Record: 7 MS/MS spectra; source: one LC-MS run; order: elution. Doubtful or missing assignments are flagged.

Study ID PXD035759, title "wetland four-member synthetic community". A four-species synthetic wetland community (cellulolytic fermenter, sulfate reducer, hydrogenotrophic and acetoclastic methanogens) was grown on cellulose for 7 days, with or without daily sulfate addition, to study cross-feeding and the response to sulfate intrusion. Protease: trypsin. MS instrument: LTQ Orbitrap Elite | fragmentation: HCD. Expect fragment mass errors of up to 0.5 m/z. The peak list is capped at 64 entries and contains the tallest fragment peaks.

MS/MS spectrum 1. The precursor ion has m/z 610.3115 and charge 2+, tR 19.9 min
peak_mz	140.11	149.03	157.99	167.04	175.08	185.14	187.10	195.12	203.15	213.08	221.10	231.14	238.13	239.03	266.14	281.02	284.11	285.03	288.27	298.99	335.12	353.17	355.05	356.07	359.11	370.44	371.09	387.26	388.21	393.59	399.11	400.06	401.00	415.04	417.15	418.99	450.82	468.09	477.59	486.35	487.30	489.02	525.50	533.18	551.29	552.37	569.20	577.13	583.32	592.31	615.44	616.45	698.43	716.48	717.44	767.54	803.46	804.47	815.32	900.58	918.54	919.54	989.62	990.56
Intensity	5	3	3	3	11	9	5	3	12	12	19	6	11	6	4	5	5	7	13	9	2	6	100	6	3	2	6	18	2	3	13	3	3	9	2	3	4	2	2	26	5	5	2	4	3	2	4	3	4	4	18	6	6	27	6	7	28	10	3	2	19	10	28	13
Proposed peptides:
1) ETADSTQ(deam)VVLR (confidence 0.98)
Theoretical neutral mass: 1218.6092 Da
Precursor mass error: -0.6 ppm
Protein: cellulase (Ccel_1648, B8I2K6)
Residues: 570-580
Protein's organism: Ruminiclostridium cellulolyticum
Order not fixed by the main ion series: E1-T2
Interpreted peaks: 175.08 y1 | 288.27 y2 | 387.26 y3 | 486.35 y4 | 615.44 y5 | 716.48 y6 | 803.46 y7 | 918.54 y8 | 989.62 y9 | 231.14 b2 | 417.15 b4 | 698.43 y6-H2O | 900.58 y8-H2O | 213.08 b2-H2O | 284.11 b3-H2O | 399.11 b4-H2O | 815.32 b8-H2O | 203.15 a2 | 388.21 y3 13C | 400.06 b4-H2O 13C | 487.30 y4 13C | 616.45 y5 13C | 804.47 y7 13C | 919.54 y8 13C | 990.56 y9 13C

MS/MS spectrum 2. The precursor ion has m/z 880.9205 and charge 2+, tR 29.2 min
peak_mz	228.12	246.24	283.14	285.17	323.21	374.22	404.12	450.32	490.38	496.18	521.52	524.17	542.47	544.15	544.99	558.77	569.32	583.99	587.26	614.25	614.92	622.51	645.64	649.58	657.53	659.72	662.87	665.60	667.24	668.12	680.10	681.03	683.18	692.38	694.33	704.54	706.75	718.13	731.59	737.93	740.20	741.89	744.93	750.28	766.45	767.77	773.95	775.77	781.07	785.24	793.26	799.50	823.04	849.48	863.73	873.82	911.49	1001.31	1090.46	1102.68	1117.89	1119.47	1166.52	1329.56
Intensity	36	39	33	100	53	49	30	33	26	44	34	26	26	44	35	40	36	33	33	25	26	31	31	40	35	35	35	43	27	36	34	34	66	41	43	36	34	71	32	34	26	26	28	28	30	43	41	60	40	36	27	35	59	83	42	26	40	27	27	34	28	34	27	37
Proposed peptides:
1) VGQFYM(ox)DNMDAVKVK (confidence 0.65)
2) VGQFYMDNM(ox)DAVKVK (confidence 0.30)
The peaks do not settle the modification site.
Protein: Extracellular solute-binding protein family 1 (Ccel_2112, B8I424)
Residues: 390-404
Protein's organism: Ruminiclostridium cellulolyticum
Interpreted peaks (best match): 246.24 y2 | 374.22 y3 | 544.15 y5 | 1166.52 y10 | 583.99 y10++ | 1329.56 y11 | 665.60 y11++ | 285.17 b3 | 228.12 y2-H2O | 1001.31 y9-H2O | 404.12 a4

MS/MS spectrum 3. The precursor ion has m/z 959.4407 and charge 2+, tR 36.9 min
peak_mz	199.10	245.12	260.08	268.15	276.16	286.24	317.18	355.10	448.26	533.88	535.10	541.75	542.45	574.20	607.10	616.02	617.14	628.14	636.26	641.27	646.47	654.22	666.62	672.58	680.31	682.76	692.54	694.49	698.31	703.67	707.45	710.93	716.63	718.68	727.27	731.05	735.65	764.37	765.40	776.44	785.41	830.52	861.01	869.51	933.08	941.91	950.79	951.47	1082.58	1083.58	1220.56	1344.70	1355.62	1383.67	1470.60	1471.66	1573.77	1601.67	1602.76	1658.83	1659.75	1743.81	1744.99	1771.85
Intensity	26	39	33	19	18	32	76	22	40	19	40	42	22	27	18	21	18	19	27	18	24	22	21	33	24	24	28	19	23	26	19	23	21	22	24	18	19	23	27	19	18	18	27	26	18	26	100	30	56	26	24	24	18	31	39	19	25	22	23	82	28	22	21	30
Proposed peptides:
1) (fo)-GLSSNSFDGRGNYSMGIK (confidence 0.80)
2) none of these (confidence 0.20)
Interpreted peaks: 260.08 y2 | 317.18 y3 | 448.26 y4 | 535.10 y5 | 698.31 y6 | 869.51 y8 | 1082.58 y10 | 541.75 y10++ | 1344.70 y12 | 672.58 y12++ | 716.63 y13++ | 199.10 b2 | 286.24 b3 | 574.20 b6 | 1220.56 b12 | 1383.67 b13 | 692.54 b13++ | 1470.60 b14 | 1601.67 b15 | 1658.83 b16 | 1771.85 b17 | 680.31 y6-H2O | 707.45 y13-H2O++ | 268.15 b3-H2O | 355.10 b4-H2O | 1355.62 a13 | 1743.81 a17 | 950.79 p-H2O++ | 1083.58 y10 13C | 1471.66 b14 13C | 1602.76 b15 13C | 1659.75 b16 13C

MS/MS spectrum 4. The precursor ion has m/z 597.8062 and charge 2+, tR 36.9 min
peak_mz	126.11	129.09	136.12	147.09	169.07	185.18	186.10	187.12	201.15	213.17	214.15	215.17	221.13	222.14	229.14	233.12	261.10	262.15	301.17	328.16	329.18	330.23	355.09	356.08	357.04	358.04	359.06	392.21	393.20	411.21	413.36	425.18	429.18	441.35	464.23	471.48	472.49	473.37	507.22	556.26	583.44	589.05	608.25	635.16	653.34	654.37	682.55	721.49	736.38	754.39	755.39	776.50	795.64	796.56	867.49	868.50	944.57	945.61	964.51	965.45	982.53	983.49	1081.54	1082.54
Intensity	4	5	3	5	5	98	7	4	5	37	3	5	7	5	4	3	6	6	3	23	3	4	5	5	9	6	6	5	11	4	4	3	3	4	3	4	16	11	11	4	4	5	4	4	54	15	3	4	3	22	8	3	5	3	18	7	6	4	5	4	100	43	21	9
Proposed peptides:
1) IVDLTPYMN(deam)K (confidence 0.95)
Theoretical neutral mass: 1193.6002 Da
Precursor mass error: -2.0 ppm
Protein: Extracellular solute-binding protein family 1 (Ccel_1133, B8HZZ0)
Residues: 133-142
Protein's organism: Ruminiclostridium cellulolyticum
Order not fixed by the main ion series: none
Interpreted peaks: 147.09 y1 | 262.15 y2 | 393.20 y3 | 556.26 y4 | 653.34 y5 | 754.39 y6 | 867.49 y7 | 982.53 y8 | 1081.54 y9 | 213.17 b2 | 328.16 b3 | 441.35 b4 | 129.09 y1-H2O | 736.38 y6-H2O | 964.51 y8-H2O | 185.18 a2 | 413.36 a4 | 136.12 Imm-Y | 654.37 y5 13C | 755.39 y6 13C | 868.50 y7 13C | 983.49 y8 13C | 1082.54 y9 13C

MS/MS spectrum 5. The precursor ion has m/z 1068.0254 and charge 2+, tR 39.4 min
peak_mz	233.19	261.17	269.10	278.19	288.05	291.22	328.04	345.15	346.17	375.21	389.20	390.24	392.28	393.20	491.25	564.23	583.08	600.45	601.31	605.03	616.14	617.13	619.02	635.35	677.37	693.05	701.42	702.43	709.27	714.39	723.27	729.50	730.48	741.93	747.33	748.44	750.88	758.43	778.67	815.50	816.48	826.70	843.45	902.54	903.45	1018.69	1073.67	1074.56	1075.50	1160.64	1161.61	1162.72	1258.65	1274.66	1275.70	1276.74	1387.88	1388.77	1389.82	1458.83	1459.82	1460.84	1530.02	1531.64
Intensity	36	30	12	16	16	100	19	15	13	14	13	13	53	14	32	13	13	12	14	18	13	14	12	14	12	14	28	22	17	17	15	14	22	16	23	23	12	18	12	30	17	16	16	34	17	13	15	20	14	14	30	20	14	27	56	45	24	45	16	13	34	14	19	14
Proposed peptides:
1) FIQTDAAINSGN(deam)SGGPLVNMK (confidence 0.40)
2) FIQ(deam)TDAAINSGNSGGPLVNMK (confidence 0.35)
3) FIQTDAAIN(deam)SGNSGGPLVNMK (confidence 0.15)
The peaks do not settle the modification site.
Protein: Peptidase S1 and S6 chymotrypsin/Hap (Ccel_1938, B8I3E3)
Residues: 221-241
Protein's organism: Ruminiclostridium cellulolyticum
Interpreted peaks (best match): 278.19 y2 | 392.28 y3 | 491.25 y4 | 701.42 y6 | 758.43 y7 | 815.50 y8 | 902.54 y9 | 1074.56 y11 | 1161.61 y12 | 1275.70 y13 | 1388.77 y14 | 1459.82 y15 | 261.17 b2 | 389.20 b3 | 747.33 b7 | 1531.64 b16 | 375.21 y3-NH3 | 1258.65 y13-NH3 | 729.50 b7-H2O | 843.45 b8-NH3 | 233.19 a2 | 730.48 b7-NH3 or y15++ | 393.20 y3 13C | 816.48 y8 13C | 903.45 y9 13C | 1075.50 y11 13C | 1162.72 y12 13C | 1276.74 y13 13C | 1389.82 y14 13C | 1460.84 y15 13C

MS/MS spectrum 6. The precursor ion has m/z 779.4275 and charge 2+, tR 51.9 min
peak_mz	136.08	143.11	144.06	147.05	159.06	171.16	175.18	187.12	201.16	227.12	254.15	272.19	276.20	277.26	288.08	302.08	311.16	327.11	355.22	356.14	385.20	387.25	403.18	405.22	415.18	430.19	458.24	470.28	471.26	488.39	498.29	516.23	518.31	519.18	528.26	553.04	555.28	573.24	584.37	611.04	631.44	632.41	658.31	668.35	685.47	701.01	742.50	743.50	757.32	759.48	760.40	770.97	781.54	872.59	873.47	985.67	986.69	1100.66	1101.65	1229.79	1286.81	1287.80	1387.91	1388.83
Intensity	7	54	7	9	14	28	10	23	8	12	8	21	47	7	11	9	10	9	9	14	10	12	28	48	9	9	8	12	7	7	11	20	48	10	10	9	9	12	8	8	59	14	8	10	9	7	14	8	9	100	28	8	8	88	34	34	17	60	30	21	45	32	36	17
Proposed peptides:
1) GITGEN(deam)LLQILETR (confidence 0.90)
2) GITGENLLQ(deam)ILETR (confidence 0.10)
The peaks do not settle the modification site.
Theoretical neutral mass: 1556.8410 Da
Precursor mass error: -0.3 ppm
Protein: Small ribosomal subunit protein uS4 (rpsD, B8I807)
Residues: 86-99
Protein's organism: Ruminiclostridium cellulolyticum
Order not fixed by the main ion series: G1-I2
Interpreted peaks (best match): 175.18 y1 | 276.20 y2 | 405.22 y3 | 518.31 y4 | 631.44 y5 | 759.48 y6 | 872.59 y7 | 985.67 y8 | 1100.66 y9 | 1229.79 y10 | 1286.81 y11 | 1387.91 y12 | 171.16 b2 | 272.19 b3 | 458.24 b5 | 573.24 b6 | 387.25 y3-H2O | 742.50 y6-NH3 | 685.47 y12-H2O++ | 254.15 b3-H2O | 311.16 b4-H2O | 555.28 b6-H2O | 668.35 b7-H2O | 781.54 b8-H2O | 143.11 a2 | 430.19 a5 | 658.31 a7 | 519.18 y4 13C | 632.41 y5 13C | 743.50 y6-NH3 13C | 760.40 y6 13C | 873.47 y7 13C | 986.69 y8 13C | 1101.65 y9 13C | 1287.80 y11 13C | 1388.83 y12 13C

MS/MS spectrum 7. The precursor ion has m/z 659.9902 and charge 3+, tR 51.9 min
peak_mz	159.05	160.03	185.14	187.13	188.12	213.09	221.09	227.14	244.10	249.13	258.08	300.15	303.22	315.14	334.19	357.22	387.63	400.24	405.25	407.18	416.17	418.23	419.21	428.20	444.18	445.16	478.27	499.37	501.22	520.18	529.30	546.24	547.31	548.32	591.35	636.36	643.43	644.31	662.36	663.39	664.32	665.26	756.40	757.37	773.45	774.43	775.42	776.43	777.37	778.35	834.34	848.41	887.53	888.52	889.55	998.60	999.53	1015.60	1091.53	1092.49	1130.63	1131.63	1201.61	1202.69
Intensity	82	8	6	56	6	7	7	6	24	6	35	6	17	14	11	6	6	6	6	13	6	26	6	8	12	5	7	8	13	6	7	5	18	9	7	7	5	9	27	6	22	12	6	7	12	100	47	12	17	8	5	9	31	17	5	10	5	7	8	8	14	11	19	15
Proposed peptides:
1) DAAWGYIADQILNEN(deam)GVK (confidence 0.99)
Theoretical neutral mass: 1976.9480 Da
Precursor mass error: +0.4 ppm
Protein: Extracellular solute-binding protein family 1 (Ccel_2112, B8I424)
Residues: 339-356
Protein's organism: Ruminiclostridium cellulolyticum
Order not fixed by the main ion series: D1-A2, L12-N13, G16-K18
Interpreted peaks: 303.22 y3 | 418.23 y4 | 547.31 y5 | 774.43 y7 | 387.63 y7++ | 887.53 y8 | 1015.60 y9 | 1130.63 y10 | 1201.61 y11 | 187.13 b2 | 258.08 b3 | 444.18 b4 | 501.22 b5 | 664.32 b6 | 777.37 b7 | 848.41 b8 | 1091.53 b10 | 546.24 b10++ | 400.24 y4-H2O | 529.30 y5-H2O | 644.31 y6-NH3 | 756.40 y7-H2O | 757.37 y7-NH3 | 499.37 y9-H2O++ | 416.17 a4 | 419.21 y4 13C | 548.32 y5 13C | 665.26 b6 13C | 775.42 y7 13C | 778.35 b7 13C | 888.52 y8 13C | 1131.63 y10 13C | 1202.69 y11 13C